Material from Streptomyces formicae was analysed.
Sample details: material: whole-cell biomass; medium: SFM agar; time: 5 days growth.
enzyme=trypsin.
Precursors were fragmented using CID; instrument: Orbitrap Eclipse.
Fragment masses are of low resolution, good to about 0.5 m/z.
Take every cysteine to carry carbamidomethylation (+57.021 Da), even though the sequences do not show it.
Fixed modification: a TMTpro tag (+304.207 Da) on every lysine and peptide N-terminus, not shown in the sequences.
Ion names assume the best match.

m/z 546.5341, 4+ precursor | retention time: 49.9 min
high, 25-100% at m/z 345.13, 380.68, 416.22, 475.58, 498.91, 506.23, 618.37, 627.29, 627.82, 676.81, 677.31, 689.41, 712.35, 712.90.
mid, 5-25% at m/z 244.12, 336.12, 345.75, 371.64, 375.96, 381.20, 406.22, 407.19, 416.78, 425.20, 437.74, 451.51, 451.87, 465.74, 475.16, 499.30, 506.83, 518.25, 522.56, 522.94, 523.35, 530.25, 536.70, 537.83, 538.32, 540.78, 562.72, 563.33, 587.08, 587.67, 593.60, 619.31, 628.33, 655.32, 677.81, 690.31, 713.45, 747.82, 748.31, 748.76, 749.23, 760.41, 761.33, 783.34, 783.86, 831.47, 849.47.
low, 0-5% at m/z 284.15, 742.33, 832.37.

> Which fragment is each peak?
380.68 = y6++ or b5++ | 406.22 = b1+ | 425.20 = y3+ | 437.74 = y8++ | 506.23 = y9++ | 562.72 = y10++ | 587.08 = b9++ or b15+++ | 618.37 = b3+ | 619.31 = b3+ 13C | 627.29 = y11++ | 655.32 = b10++ | 676.81 = y12++ | 689.41 = b4+ | 690.31 = b4+ 13C | 712.35 = y13++ or b12++ | 747.82 = y14++ | 760.41 = y6+ or b5+ | 783.34 = y15++ | 831.47 = b6+ | 832.37 = b6+ 13C

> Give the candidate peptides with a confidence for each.
TPDAAAVELHGGPTHSYR - 99%

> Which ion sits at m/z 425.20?
m/z 425.20 is labelled y3+, which refers to the last 3 residues (SYR), charge 1+.

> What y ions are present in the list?
y3, y8, y9, y10, y11, y12, y14 and y15.

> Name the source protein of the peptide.
Siderophore biosynthesis non-ribosomal peptide synthetase modules, Bacillibactin synthetase component F (KY5_0303c, A0A291Q0R2), residues 480 to 497.